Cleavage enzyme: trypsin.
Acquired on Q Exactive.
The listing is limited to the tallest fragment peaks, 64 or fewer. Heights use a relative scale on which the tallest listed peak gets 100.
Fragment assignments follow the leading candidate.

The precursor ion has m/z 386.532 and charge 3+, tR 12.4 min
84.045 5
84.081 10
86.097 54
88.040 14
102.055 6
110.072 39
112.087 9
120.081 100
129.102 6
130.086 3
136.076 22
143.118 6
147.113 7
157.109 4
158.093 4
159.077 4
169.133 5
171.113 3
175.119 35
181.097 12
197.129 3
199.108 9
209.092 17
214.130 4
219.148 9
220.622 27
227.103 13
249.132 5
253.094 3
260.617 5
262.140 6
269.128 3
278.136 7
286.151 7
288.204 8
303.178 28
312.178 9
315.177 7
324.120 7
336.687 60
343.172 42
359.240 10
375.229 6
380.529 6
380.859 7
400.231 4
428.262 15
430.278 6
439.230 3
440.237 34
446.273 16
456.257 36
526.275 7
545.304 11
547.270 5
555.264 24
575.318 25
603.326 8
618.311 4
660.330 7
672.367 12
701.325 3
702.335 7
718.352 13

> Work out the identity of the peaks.
y1 +R at 175.119 | y2 +Q at 303.178 | y3 +H at 440.237 | y3++ at 220.622 | y4 +D at 555.264 | y4++ at 278.136 | y5 +F at 702.335 | b2 +RG at 214.130 | b3 +E at 343.172 | b4 +L at 456.257 | b5 +F at 603.326 | b6 +D at 718.352 | y1-H2O at 157.109 | y1-NH3 at 158.093 | y2-NH3 at 286.151 | y4-H2O++ at 269.128 | b4-NH3 at 439.230 | b6-NH3 at 701.325 | a3 at 315.177 | a4 at 428.262 | p-H2O+++ at 380.529 | p-NH3+++ at 380.859 | internal-DH at 253.094 | imm(E-H2O) at 84.045 | imm(L/I) at 86.097 | imm(D) at 88.040 | imm(E) at 102.055 | imm(H) at 110.072 | imm(R-NH3) at 112.087 | imm(F) at 120.081

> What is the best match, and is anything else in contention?
RGELFDHQR
Reliability: very high, 99%

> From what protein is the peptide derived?
Peptidase, M13 (Neprilysin) family (MXAN_3160, Q1D7L0), residues 469 to 477.

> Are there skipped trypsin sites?
The count is 1, after R1.

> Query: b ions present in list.
b2, b3, b4, b5 and b6.

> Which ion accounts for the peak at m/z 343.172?
The identity of the m/z 343.172 peak is b3: the first 3 residues (RGE), charge 1+.